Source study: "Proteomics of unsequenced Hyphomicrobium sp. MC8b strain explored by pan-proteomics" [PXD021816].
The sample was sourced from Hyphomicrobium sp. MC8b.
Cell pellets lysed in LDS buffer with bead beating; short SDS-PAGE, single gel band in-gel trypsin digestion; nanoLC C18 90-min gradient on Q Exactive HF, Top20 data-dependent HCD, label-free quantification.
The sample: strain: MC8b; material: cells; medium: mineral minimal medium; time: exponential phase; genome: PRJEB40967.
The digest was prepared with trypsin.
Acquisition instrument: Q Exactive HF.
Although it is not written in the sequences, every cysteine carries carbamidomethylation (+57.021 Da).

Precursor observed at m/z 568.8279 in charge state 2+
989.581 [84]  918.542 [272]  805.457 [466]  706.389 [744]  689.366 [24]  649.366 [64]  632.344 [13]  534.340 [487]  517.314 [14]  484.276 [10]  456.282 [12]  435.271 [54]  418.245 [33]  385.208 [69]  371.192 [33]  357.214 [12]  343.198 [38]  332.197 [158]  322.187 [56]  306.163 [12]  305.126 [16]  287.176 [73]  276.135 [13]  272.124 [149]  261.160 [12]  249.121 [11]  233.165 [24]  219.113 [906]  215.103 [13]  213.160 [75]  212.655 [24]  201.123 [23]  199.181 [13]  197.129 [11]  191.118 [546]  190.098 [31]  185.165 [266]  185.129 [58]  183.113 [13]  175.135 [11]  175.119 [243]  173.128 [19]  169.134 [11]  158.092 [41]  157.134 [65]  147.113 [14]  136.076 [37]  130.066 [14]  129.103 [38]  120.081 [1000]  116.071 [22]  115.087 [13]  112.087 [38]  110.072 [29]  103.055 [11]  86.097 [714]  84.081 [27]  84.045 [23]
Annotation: {"y1 +R": 175.119, "y2 +F": 322.187, "y3 +I": 435.271, "y4 +V": 534.340, "y5 +D": 649.366, "y6 +G": 706.389, "y7 +V": 805.457, "y8 +L": 918.542, "y9 +A": 989.581, "b2 +FA": 219.113, "b3 +L": 332.197, "y1-NH3": 158.092, "y3-NH3": 418.245, "y4-NH3": 517.314, "y5-NH3": 632.344, "y6-NH3": 689.366, "a2": 191.118, "int. AL-CO": 157.134, "int. AL": 185.129, "int. LV-CO": 185.165, "int. LV": 213.160, "int. DV": 215.103, "int. IF-CO": 233.165, "int. IF": 261.160, "int. VGD": 272.124, "int. VGDV": 371.192, "int. LVGD": 385.208, "imm. L/I": 86.097, "imm. R-NH3": 112.087, "imm. F": 120.081}
Best candidate: FALVGDVIFR (tentative); FALVGDVLFR (tentative)